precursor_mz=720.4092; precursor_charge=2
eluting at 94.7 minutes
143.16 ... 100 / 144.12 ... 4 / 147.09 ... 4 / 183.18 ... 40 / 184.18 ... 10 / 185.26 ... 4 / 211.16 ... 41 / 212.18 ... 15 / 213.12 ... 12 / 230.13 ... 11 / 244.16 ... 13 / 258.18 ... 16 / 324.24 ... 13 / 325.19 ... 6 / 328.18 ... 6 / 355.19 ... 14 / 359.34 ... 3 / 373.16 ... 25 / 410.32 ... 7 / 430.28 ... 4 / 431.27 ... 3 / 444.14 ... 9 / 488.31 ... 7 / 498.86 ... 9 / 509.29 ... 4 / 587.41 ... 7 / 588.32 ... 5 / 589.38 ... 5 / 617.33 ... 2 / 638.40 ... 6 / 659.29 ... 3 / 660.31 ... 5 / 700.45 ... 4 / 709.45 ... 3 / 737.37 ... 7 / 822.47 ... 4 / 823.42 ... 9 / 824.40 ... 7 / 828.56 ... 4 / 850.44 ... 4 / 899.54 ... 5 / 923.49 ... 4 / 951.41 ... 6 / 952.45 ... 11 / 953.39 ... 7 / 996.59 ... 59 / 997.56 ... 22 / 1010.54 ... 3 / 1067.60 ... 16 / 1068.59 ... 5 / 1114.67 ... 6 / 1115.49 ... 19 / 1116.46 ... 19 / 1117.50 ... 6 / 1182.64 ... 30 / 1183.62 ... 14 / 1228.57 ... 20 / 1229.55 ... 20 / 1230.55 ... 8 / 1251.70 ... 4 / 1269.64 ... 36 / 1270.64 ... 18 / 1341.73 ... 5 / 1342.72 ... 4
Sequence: [Carbamidomethyl]-ISDAPAQIVEVLK [70%] or another sequence or form [30%]
Precursor neutral mass: 1438.804 Da
Fragment annotation:
143.16 ... 100 "a1" / 144.12 ... 4 "n/a" / 147.09 ... 4 "y1" / 183.18 ... 40 "n/a" / 184.18 ... 10 "n/a" / 185.26 ... 4 "n/a" / 211.16 ... 41 "n/a" / 212.18 ... 15 "n/a" / 213.12 ... 12 "n/a" / 230.13 ... 11 "a2" / 244.16 ... 13 "n/a" / 258.18 ... 16 "b2" / 324.24 ... 13 "n/a" / 325.19 ... 6 "n/a" / 328.18 ... 6 "n/a" / 355.19 ... 14 "b3-H2O" / 359.34 ... 3 "y3" / 373.16 ... 25 "b3" / 410.32 ... 7 "n/a" / 430.28 ... 4 "n/a" / 431.27 ... 3 "n/a" / 444.14 ... 9 "b4" / 488.31 ... 7 "y4" / 498.86 ... 9 "y9^2" / 509.29 ... 4 "n/a" / 587.41 ... 7 "y5" / 588.32 ... 5 "n/a" / 589.38 ... 5 "n/a" / 617.33 ... 2 "n/a" / 638.40 ... 6 "n/a" / 659.29 ... 3 "n/a" / 660.31 ... 5 "n/a" / 700.45 ... 4 "y6" / 709.45 ... 3 "n/a" / 737.37 ... 7 "n/a" / 822.47 ... 4 "n/a" / 823.42 ... 9 "n/a" / 824.40 ... 7 "n/a" / 828.56 ... 4 "y7" / 850.44 ... 4 "n/a" / 899.54 ... 5 "y8" / 923.49 ... 4 "n/a" / 951.41 ... 6 "n/a" / 952.45 ... 11 "b9" / 953.39 ... 7 "b9 iso1" / 996.59 ... 59 "y9" / 997.56 ... 22 "y9 iso1" / 1010.54 ... 3 "n/a" / 1067.60 ... 16 "y10" / 1068.59 ... 5 "y10 iso1" / 1114.67 ... 6 "n/a" / 1115.49 ... 19 "n/a" / 1116.46 ... 19 "n/a" / 1117.50 ... 6 "n/a" / 1182.64 ... 30 "y11" / 1183.62 ... 14 "y11 iso1" / 1228.57 ... 20 "n/a" / 1229.55 ... 20 "n/a" / 1230.55 ... 8 "n/a" / 1251.70 ... 4 "y12-H2O" / 1269.64 ... 36 "y12" / 1270.64 ... 18 "y12 iso1" / 1341.73 ... 5 "n/a" / 1342.72 ... 4 "n/a"

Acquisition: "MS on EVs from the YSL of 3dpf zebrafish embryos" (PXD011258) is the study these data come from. The sample is from Danio rerio. Sample details: material: extracellular vesicles. Protease for the digest: trypsin. Instrument: LTQ Orbitrap (fragmentation by HCD). Fragment masses are of low resolution, good to about 0.5 m/z.